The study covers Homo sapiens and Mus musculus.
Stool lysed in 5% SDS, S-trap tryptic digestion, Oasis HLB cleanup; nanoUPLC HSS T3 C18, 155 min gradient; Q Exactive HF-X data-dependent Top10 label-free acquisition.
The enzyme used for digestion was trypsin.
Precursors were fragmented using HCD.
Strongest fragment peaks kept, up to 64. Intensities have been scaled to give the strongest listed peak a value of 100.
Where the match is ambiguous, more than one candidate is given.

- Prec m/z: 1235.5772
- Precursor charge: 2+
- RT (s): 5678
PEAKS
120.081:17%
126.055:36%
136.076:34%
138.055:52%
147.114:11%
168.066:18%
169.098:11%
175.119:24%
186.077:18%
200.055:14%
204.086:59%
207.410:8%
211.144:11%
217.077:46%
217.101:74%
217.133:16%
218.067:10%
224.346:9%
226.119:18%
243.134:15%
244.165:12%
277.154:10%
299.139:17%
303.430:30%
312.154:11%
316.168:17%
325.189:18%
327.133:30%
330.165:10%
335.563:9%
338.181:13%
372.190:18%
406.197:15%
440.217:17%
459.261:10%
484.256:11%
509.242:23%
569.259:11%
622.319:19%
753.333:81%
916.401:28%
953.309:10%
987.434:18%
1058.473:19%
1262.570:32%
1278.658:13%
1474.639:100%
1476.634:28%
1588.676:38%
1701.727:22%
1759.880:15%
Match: YYLESILNPDGFAAYPC(+57.02)ASYR
Reliability: 99%
Modifications: carbamidomethylation on C17
Molecular formula: C114H160N26O34S
Error: +3.5 ppm
Share of listed intensity explained: 44%
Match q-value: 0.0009
Species: Mus musculus
Precursor neutral mass: 2469.140 Da
Residues whose order the peaks leave open: S5-L7, P9-D10, G11-F12, P16-S19
Matched peaks: 120.081 imm. F; 136.076 imm. Y; 175.119 y1; 299.139 a2; 312.154 int. LES-H2O; 325.189 int. LNP; 327.133 b2; 330.165 int. LES; 338.181 y2; 406.197 int. YLE; 440.217 b3; 569.259 b4; 753.333 y6; 916.401 y7; 987.434 y8; 1058.473 y9; 1262.570 y11; 1474.639 y13; 1588.676 y14